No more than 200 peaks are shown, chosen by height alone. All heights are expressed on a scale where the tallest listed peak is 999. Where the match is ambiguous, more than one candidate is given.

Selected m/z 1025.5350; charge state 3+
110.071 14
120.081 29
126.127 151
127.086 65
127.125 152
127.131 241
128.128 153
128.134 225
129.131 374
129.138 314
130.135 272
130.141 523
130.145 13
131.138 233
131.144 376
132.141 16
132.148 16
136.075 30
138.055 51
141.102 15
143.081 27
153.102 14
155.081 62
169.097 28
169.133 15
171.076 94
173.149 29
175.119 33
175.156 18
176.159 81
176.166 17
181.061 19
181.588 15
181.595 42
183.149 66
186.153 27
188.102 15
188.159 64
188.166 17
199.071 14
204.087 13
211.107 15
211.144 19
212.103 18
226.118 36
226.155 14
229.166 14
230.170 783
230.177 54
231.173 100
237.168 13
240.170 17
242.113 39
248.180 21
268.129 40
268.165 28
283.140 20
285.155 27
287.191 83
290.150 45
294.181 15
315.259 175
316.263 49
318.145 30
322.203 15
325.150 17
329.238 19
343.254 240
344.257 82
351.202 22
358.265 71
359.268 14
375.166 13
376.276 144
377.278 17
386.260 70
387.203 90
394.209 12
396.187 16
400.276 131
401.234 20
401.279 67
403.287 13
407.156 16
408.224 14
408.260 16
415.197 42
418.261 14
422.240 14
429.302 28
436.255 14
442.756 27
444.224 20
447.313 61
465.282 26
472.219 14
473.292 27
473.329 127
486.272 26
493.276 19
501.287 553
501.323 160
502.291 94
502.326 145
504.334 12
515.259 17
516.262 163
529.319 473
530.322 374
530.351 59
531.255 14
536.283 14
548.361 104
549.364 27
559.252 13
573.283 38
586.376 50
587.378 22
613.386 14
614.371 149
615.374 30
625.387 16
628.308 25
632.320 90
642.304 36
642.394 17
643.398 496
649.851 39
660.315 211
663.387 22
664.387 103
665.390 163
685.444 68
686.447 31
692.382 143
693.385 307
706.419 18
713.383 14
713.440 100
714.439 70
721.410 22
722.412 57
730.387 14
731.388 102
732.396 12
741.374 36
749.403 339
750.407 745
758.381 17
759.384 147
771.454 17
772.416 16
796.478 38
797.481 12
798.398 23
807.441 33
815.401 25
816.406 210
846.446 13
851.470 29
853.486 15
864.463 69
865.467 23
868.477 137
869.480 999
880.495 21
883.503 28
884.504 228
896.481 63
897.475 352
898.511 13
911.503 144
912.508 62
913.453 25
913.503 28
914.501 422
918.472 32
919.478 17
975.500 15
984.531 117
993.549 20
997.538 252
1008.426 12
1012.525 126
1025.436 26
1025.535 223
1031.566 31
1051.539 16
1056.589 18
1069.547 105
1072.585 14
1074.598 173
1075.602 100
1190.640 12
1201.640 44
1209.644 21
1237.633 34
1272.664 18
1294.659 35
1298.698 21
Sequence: [TMT6plex]-GNDGSVGPVGPAGPIGSAGPP[Oxidation]GFP[Oxidation]GAP[Oxidation]GPK[TMT6plex], likely
Measured neutral mass: 3073.583 Da
Assignments: 120.081 = imm(F), 126.127 = reporter ion, 127.125 = reporter ion, 127.131 = reporter ion, 128.128 = reporter ion, 128.134 = reporter ion, 129.131 = reporter ion, 129.138 = reporter ion, 130.135 = reporter ion, 130.141 = reporter ion, 130.145 = reporter ion, 131.138 = reporter ion, 131.144 = reporter ion, 132.141 = reporter ion+i, 132.148 = reporter ion+i, 226.118 = GPA internal, 230.170 = whole tag, 231.173 = whole tag+i, 237.168 = y2^2, 242.113 = P[Oxidation]GA internal, 268.129 = GPP[Oxidation] internal, 268.165 = GPI internal, 283.140 = GPAG internal, 287.191 = b1, 318.145 = P[Oxidation]GF internal, 322.203 = y4^2, 325.150 = GPP[Oxidation]G internal, 351.202 = PVGP internal, 358.265 = y1-H2O, 359.268 = y1-H2O+i, 375.166 = GFP[Oxidation]G internal, 376.276 = y1, 377.278 = y1+i, 401.234 = b2, 415.197 = PP[Oxidation]GF internal, 422.240 = PVGPA internal, 436.255 = PAGPI internal, 442.756 = y7^2, 473.329 = y2, 493.276 = PAGPIG internal, 516.262 = b3, 530.351 = y3, 536.283 = y9-NH3^2, 559.252 = P[Oxidation]GFP[Oxidation]GA internal, 573.283 = b4, 625.387 = y4-H2O, 632.320 = a5, 642.304 = b5-H2O, 643.398 = y4, 649.851 = y11^2, 660.315 = b5, 731.388 = a6, 732.396 = a6+i, 741.374 = b6-H2O, 759.384 = b6, 771.454 = y6, 798.398 = b7-H2O, 816.406 = b7, 884.504 = y7, 913.453 = b8, 984.531 = a9, 1012.525 = b9, 1025.535 = prec^3, 1031.566 = y8, 1051.539 = b10-H2O, 1069.547 = b10, 1201.640 = y10, 1209.644 = a12, 1237.633 = b12, 1294.659 = b13, 1298.698 = y11

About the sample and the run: The sample originates from Sus scrofa domesticus. Sample details: material: lung tissue; tmt mix: control and hydrogen sulfide inhalation lung samples; fraction: fraction 4. Digestion: trypsin. Instrument: Orbitrap Fusion Lumos, HCD.